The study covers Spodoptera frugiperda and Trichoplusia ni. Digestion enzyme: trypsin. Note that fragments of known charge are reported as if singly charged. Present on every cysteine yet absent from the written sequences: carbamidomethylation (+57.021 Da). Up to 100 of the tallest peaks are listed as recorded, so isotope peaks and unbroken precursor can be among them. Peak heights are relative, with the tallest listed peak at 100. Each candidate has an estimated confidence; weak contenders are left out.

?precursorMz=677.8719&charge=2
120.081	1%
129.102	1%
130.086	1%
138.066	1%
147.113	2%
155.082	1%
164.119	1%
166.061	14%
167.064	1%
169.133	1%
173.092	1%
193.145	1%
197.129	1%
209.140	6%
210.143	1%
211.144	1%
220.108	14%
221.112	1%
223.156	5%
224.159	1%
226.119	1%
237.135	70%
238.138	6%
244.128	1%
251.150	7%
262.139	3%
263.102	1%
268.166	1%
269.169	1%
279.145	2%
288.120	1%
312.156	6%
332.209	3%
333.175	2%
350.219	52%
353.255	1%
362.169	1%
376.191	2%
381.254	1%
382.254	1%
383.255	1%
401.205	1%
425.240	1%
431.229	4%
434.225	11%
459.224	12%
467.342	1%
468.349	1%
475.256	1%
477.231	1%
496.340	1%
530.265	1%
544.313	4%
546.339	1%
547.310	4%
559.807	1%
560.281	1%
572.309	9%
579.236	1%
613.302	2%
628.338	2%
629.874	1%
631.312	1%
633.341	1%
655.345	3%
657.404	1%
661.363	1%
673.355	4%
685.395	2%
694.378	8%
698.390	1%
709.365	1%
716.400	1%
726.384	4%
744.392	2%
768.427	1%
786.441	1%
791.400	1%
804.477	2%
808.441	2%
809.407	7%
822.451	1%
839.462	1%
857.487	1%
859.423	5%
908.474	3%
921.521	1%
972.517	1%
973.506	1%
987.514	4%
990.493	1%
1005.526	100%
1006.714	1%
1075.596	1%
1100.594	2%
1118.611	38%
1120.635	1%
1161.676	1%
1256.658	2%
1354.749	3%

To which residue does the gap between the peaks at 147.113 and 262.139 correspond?
The residue mass of aspartate (D) is 115.027, which matches the gap of 115.026.

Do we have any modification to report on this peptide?
No, there is none to report.

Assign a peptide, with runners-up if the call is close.
  VHLPVDFITADK: secure, 99%

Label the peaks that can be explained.
m/z 120.081: imm. F
m/z 129.102: y1-H2O
m/z 130.086: y1-NH3
m/z 147.113: y1
m/z 155.082: TA-H2O internal
m/z 169.133: PV-CO internal
m/z 173.092: TA internal
m/z 197.129: PV internal
m/z 209.140: a2
m/z 210.143: a2 13C
m/z 211.144: LP internal
m/z 223.156: HL-CO internal
m/z 224.159: HL-CO internal 13C
m/z 237.135: b2
m/z 238.138: b2 13C
m/z 244.128: y2-H2O
m/z 251.150: HL internal
m/z 262.139: y2
m/z 263.102: DF internal
m/z 288.120: TAD internal
m/z 312.156: PVD internal
m/z 332.209: b3-H2O
m/z 333.175: y3
m/z 350.219: b3
m/z 362.169: VDF internal
m/z 401.205: ITAD internal
m/z 425.240: LPVD internal
m/z 434.225: y4
m/z 459.224: PVDF internal
m/z 475.256: VDFI internal
m/z 546.339: b5
m/z 547.310: y5
m/z 559.807: y10²⁺
m/z 572.309: PVDFI internal
m/z 628.338: y11²⁺
m/z 661.363: b6
m/z 673.355: PVDFIT internal
m/z 694.378: y6
m/z 791.400: y7-H2O
m/z 808.441: b7
m/z 809.407: y7
m/z 908.474: y8
m/z 921.521: b8
m/z 987.514: y9-H2O
m/z 1005.526: y9
m/z 1075.596: b10-H2O
m/z 1100.594: y10-H2O
m/z 1118.611: y10

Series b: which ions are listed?
b2, b3, b5, b6, b7 and b8.

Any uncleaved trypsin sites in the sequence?
No.

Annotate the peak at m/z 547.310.
At m/z 547.310 the ion is y5, which denotes the last 5 residues (ITADK), charge 1+.